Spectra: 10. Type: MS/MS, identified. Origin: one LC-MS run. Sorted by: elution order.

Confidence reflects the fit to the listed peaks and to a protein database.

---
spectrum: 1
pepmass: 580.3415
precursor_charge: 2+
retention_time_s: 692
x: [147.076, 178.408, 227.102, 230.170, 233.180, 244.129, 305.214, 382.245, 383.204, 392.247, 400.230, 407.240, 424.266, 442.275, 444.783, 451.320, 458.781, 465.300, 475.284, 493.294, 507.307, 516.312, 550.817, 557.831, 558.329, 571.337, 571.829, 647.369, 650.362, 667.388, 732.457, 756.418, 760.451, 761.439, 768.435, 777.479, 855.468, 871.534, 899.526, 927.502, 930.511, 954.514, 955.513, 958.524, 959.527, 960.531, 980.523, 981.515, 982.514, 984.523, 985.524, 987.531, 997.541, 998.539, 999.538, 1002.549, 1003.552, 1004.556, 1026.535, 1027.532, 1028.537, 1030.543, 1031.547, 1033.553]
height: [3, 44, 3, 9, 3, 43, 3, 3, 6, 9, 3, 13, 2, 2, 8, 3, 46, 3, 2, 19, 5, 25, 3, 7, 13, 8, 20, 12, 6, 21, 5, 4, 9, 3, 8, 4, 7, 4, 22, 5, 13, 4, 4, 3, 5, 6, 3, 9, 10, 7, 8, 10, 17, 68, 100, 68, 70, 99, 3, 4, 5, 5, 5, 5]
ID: [+304.2071]-STPGLRPQ
Certainty: very strong, 99%
Modified residues: a TMTpro tag on the N-terminus | Molecular formula: C44[13C]7H87N13[15N]2O15 | Intensity explained: 27% | Bond coverage: 6 of 7 | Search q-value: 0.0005 | Termini: one end was not made by the enzyme
Peak annotations: 147.08 y1; 244.13 y2; 400.23 y3; 667.39 y6; 768.44 y7; 392.25 b1; 493.29 b2; 647.37 b4; 760.45 b5; 458.78 b6 2+; 507.31 b7 2+; 227.10 y2-NH3; 383.20 y3-NH3; 650.36 y6-NH3; 475.28 b2-H2O; 899.53 b6-NH3; 465.30 a2; 732.46 a5; 571.34 prec-H2O 2+; 571.83 prec-NH3 2+; 424.27 int. PGLR; 305.21 tag ion

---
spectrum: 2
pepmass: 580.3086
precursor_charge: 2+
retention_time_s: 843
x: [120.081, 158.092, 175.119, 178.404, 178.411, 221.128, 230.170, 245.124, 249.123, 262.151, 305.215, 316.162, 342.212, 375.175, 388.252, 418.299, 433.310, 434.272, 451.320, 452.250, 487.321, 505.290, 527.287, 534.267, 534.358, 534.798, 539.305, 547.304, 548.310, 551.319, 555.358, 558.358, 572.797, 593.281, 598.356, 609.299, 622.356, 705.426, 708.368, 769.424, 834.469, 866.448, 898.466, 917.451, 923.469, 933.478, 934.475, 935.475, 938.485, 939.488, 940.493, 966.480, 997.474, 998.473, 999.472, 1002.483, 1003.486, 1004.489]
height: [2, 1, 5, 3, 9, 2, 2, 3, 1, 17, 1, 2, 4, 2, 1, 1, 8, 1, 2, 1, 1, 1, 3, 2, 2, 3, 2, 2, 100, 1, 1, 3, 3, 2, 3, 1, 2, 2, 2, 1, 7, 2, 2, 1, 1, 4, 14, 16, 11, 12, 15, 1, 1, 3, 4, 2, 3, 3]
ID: [+304.2071]-M[+15.9949]VAFESR
Certainty: strong, 85%
Other possibilities: anything else (very weak, 15%)
Modified residues: a TMTpro tag on the N-terminus and oxidation on M1 | Molecular formula: C44[13C]7H83N11[15N]2O15S | Intensity explained: 50% | Bond coverage: 6 of 6 | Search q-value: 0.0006 | Termini: one end was not made by the enzyme
Peak annotations: 175.12 y1; 262.15 y2; 609.30 y5; 708.37 y6; 452.25 b1; 551.32 b2; 622.36 b3; 769.42 b4; 898.47 b5; 158.09 y1-NH3; 245.12 y2-NH3; 487.32 b2-CH4SO; 558.36 b3-CH4SO; 705.43 b4-CH4SO; 834.47 b5-CH4SO; 548.31 prec-CH4SO 2+; 120.08 imm F; 305.22 tag ion

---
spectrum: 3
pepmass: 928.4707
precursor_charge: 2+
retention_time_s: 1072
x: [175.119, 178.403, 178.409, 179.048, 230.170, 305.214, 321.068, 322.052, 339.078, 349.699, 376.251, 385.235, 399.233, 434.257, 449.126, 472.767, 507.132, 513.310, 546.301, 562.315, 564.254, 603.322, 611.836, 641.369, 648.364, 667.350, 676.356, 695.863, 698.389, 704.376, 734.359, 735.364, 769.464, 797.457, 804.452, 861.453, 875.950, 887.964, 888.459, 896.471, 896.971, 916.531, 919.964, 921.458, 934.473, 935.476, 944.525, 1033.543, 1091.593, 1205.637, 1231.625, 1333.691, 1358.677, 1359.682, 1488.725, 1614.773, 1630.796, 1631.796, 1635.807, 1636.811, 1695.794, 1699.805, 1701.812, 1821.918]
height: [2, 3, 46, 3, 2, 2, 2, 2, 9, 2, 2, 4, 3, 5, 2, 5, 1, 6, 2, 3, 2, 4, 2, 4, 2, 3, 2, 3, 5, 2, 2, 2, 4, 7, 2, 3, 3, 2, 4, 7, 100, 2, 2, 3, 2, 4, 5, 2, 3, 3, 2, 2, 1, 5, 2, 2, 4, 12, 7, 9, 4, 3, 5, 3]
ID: [+304.2071]-EQNM[+15.9949]VSIAVGC[+57.0215]ATR
Certainty: strong, 90%
Modified residues: a TMTpro tag on the N-terminus, oxidation on M4 and carbamidomethylation on C11 | Molecular formula: C69[13C]7H131N21[15N]2O26S2 | Intensity explained: 9% | Bond coverage: 8 of 13 | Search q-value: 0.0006 | Termini: one end was not made by the enzyme
Peak annotations: 175.12 y1; 564.25 y5; 734.36 y7; 934.47 y9; 1033.54 y10; 434.26 b1; 562.32 b2; 676.36 b3; 1358.68 y13-CH4SO; 648.36 a3; 896.47 prec-CH4SO 2+; 305.21 tag ion

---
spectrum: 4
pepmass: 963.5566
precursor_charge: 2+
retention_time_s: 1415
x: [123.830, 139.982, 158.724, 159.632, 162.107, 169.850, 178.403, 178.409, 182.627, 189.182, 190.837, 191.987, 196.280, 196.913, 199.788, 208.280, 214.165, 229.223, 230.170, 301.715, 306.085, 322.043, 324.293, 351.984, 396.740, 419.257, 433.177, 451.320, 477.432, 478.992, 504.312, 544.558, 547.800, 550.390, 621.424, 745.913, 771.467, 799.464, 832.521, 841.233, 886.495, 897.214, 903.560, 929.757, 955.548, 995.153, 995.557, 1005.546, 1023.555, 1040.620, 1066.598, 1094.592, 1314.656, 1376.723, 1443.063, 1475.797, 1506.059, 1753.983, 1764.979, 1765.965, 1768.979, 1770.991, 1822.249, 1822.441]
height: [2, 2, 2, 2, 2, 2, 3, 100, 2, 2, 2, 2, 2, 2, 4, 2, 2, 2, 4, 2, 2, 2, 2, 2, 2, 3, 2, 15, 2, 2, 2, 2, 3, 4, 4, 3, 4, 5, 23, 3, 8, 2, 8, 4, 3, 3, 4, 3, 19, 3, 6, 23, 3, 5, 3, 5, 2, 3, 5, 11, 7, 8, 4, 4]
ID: [+304.2071]-NLD[-18.0106]GISHAPNAVK[+304.2071]
Certainty: strong, 85%
Other possibilities: anything else (very weak, 15%)
Modified residues: a TMTpro tag on the N-terminus, dehydration on D3 and a TMTpro tag on K13 | Molecular formula: C73[13C]14H142N20[15N]4O24 | Intensity explained: 39% | Bond coverage: 8 of 12 | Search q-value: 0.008
Peak annotations: 451.32 y1; 550.39 y2; 621.42 y3; 832.52 y5; 903.56 y6; 1040.62 y7; 419.26 b1; 799.46 b5; 886.50 b6; 1023.56 b7; 1094.59 b8; 547.80 b8 2+; 1376.72 b11; 1475.80 b12; 745.91 y12-NH3 2+; 1005.55 b7-H2O; 771.47 a5; 995.56 a7; 1066.60 a8

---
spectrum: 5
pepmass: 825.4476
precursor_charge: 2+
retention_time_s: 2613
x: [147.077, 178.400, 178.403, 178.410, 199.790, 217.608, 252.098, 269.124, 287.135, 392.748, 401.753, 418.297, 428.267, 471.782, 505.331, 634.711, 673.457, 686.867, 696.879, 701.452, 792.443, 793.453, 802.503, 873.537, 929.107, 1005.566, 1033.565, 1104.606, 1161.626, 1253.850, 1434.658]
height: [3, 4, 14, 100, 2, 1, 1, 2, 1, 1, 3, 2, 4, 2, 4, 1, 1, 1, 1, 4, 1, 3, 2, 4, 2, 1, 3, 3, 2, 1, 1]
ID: [+304.2071]-LSPVTAC[+57.0215]AGQTLQ
Certainty: very strong, 99%
Modified residues: a TMTpro tag on the N-terminus and carbamidomethylation on C7 | Molecular formula: C64[13C]7H121N17[15N]2O23S | Intensity explained: 16% | Bond coverage: 9 of 12 | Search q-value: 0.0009 | Termini: one end was not made by the enzyme
Peak annotations: 147.08 y1; 418.30 b1; 505.33 b2; 701.45 b4; 802.50 b5; 873.54 b6; 1033.57 b7; 1104.61 b8; 1161.63 b9; 673.46 a4; 1005.57 a7

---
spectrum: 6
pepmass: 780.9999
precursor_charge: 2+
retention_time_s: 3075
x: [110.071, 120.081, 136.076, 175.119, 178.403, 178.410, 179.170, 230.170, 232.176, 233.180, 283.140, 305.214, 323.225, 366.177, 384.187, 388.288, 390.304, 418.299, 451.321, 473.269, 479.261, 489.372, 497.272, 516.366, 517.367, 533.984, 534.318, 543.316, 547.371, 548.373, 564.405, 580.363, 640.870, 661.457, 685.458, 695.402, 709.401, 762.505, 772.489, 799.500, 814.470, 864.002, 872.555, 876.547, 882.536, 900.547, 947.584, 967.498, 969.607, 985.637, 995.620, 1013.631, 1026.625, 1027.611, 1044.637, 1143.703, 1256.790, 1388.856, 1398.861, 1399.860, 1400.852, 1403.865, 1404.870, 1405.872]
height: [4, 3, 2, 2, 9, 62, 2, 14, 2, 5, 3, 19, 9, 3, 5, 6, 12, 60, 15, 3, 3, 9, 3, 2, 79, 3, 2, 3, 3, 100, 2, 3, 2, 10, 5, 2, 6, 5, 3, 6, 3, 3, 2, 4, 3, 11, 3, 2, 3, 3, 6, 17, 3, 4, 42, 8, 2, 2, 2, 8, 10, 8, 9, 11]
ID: [+304.2071]-LVPANTLPK[+304.2071]
Certainty: very strong, 99%
Modified residues: a TMTpro tag on the N-terminus and a TMTpro tag on K9 | Molecular formula: C60[13C]14H127N13[15N]4O18 | Intensity explained: 67% | Bond coverage: 8 of 8 | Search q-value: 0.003 | Termini: one end was not made by the enzyme
Peak annotations: 451.32 y1; 548.37 y2; 661.46 y3; 762.51 y4; 876.55 y5; 947.58 y6; 1044.64 y7; 1143.70 y8; 418.30 b1; 517.37 b2; 685.46 b4; 799.50 b5; 900.55 b6; 1013.63 b7; 1026.63 y7-H2O; 1027.61 y7-NH3; 882.54 b6-H2O; 995.62 b7-H2O; 390.30 a1; 489.37 a2; 872.56 a6; 985.64 a7; 772.49 prec-NH3 2+; 283.14 int. PAN; 384.19 int. PANT; 497.27 int. PANTL; 305.21 tag ion

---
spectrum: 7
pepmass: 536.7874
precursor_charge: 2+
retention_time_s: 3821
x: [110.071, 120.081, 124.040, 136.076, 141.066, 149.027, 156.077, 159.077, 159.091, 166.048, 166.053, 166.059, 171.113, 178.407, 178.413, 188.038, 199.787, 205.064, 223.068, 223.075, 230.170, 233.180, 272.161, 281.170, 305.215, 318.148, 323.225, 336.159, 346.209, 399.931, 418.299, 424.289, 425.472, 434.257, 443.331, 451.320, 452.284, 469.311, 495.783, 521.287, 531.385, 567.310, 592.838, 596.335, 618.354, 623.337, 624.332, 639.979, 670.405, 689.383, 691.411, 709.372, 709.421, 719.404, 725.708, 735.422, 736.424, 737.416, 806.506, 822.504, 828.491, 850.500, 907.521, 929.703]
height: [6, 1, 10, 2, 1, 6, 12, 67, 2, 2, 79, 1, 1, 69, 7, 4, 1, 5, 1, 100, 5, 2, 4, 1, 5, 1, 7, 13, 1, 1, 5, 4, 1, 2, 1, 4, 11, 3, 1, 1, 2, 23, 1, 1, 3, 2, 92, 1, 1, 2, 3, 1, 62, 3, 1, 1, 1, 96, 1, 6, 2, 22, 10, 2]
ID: [+304.2071]-FDGILGM[+15.9949]
Certainty: very strong, 99%
Modified residues: a TMTpro tag on the N-terminus and oxidation on M7 | Molecular formula: C42[13C]7H78N8[15N]2O14S | Intensity explained: 76% | Bond coverage: 6 of 6 | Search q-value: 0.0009 | Termini: one end was not made by the enzyme
Peak annotations: 166.05 y1; 223.08 y2; 336.16 y3; 452.28 b1; 567.31 b2; 624.33 b3; 737.42 b4; 850.50 b5; 907.52 b6; 159.08 y2-CH4SO; 205.06 y2-H2O; 272.16 y3-CH4SO; 318.15 y3-H2O; 719.40 b4-H2O; 424.29 a1; 596.34 a3; 709.42 a4; 822.50 a5; 171.11 int. GI; 120.08 imm F; 305.22 tag ion

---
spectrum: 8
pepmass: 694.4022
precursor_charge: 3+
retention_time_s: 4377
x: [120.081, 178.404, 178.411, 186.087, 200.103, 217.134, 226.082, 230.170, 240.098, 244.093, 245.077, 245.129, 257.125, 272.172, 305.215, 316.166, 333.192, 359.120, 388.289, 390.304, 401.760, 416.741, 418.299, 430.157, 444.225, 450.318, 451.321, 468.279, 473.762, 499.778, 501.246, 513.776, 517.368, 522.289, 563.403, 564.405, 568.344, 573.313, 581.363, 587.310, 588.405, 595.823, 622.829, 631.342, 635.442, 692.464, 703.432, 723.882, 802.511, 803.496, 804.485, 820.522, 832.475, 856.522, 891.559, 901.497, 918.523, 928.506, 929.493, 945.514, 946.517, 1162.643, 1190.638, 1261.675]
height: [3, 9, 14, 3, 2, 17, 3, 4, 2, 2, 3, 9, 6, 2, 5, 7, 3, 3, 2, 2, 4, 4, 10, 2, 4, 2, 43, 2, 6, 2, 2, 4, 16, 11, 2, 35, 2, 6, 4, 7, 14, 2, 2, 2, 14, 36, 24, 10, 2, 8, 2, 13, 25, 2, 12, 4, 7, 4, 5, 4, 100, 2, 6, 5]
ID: [+304.2071]-LVADENPFAQGALK[+304.2071]
Certainty: very strong, 99%
Modified residues: a TMTpro tag on the N-terminus and a TMTpro tag on K14 | Molecular formula: C82[13C]14H155N19[15N]4O27 | Intensity explained: 79% | Bond coverage: 12 of 13 | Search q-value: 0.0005 | Termini: one end was not made by the enzyme
Peak annotations: 451.32 y1; 564.41 y2; 635.44 y3; 692.46 y4; 820.52 y5; 891.56 y6; 568.34 y8 2+; 418.30 b1; 517.37 b2; 588.41 b3; 703.43 b4; 832.48 b5; 946.52 b6; 1190.64 b8; 1261.68 b9; 803.50 y5-NH3; 928.51 b6-H2O; 929.49 b6-NH3; 390.30 a1; 804.49 a5; 918.52 a6; 1162.64 a8; 186.09 int. QG; 200.10 int. AQ; 217.13 int. PF-CO; 226.08 int. EN-H2O; 244.09 int. EN; 245.08 int. DE; 245.13 int. PF; 257.13 int. AQG; 316.17 int. PFA; 359.12 int. DEN; 430.16 int. ADEN; 444.23 int. PFAQ; 501.25 int. PFAQG; 120.08 imm F; 305.22 tag ion

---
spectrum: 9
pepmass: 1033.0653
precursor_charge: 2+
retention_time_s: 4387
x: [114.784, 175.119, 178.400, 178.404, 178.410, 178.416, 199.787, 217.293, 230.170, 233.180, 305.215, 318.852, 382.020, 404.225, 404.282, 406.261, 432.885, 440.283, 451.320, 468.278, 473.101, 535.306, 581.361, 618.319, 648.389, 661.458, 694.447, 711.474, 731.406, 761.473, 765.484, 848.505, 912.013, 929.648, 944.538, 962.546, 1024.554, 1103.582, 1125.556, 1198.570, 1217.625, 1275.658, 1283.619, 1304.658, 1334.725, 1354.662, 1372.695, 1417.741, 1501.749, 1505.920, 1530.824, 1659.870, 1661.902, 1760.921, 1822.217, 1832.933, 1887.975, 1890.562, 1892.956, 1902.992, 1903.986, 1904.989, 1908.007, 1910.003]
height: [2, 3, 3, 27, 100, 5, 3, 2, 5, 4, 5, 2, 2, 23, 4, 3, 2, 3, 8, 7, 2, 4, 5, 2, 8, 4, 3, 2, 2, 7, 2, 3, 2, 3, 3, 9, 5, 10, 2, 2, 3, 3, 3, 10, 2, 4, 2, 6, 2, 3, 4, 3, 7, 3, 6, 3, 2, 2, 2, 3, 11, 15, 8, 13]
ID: [+304.2071]-TELLSNPQFIVDGATR
Certainty: very strong, 99%
Modified residues: a TMTpro tag on the N-terminus | Molecular formula: C85[13C]7H150N22[15N]2O29 | Intensity explained: 30% | Bond coverage: 10 of 15 | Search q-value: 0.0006 | Termini: one end was not made by the enzyme
Peak annotations: 175.12 y1; 404.23 y4; 618.32 y6; 731.41 y7; 1103.58 y10; 1217.63 y11; 1304.66 y12; 1417.74 y13; 1530.82 y14; 1659.87 y15; 406.26 b1; 535.31 b2; 648.39 b3; 761.47 b4; 848.51 b5; 962.55 b6; 1334.73 b9; 1661.90 b12; 944.54 b6-H2O; 1024.55 prec-NH3 2+; 305.22 tag ion

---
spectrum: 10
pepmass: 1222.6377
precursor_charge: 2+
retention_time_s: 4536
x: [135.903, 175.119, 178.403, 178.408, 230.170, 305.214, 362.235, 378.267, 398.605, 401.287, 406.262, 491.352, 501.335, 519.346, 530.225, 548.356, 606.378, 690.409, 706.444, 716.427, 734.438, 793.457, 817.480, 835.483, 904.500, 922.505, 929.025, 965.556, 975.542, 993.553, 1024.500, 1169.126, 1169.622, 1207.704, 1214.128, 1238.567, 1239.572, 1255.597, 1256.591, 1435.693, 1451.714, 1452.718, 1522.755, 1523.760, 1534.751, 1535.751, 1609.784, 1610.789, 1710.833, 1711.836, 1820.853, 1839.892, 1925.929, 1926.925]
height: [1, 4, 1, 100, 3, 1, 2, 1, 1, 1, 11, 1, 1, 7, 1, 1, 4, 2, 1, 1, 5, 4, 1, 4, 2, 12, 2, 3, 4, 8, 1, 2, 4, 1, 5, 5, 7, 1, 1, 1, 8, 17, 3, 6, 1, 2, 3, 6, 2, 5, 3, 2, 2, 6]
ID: [+304.2071]-TISQTSAPVW[+31.9898]DESASFLIR
Certainty: strong, 85%
Other possibilities: anything else (very weak, 15%)
Modified residues: a TMTpro tag on the N-terminus and dioxidation on W10 | Molecular formula: C102[13C]7H171N25[15N]2O36 | Intensity explained: 38% | Bond coverage: 11 of 18 | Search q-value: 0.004
Peak annotations: 175.12 y1; 401.29 y3; 548.36 y4; 793.46 y7; 1255.60 y10; 1451.71 y12; 1609.78 y14; 1710.83 y15; 1925.93 y17; 406.26 b1; 519.35 b2; 606.38 b3; 734.44 b4; 835.48 b5; 993.55 b7; 1238.57 y10-NH3; 501.34 b2-H2O; 716.43 b4-H2O; 817.48 b5-H2O; 904.50 b6-H2O; 975.54 b7-H2O; 378.27 a1; 491.35 a2; 706.44 a4; 965.56 a7; 1214.13 prec-NH3 2+; 530.23 int. PVW[+31.9898]D; 305.21 tag ion; 1239.57 y10-NH3 iso1; 1256.59 y10 iso1; 1610.79 y14 iso1

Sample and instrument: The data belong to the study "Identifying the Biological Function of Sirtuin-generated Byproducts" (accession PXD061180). The sample was taken from Homo sapiens. Recorded for this sample: strain: HCT116; material: cell lysate; extract: soluble fraction after 48-58 °C heat gradient; multiplexed treatments: water control, O-acetyl-ADP-ribose, ADP-ribose, nicotinamide, NAD, AMP (1 mM each). The enzyme used for digestion was trypsin. Peptides were fragmented with HCD and the spectra were recorded on Orbitrap Fusion Lumos.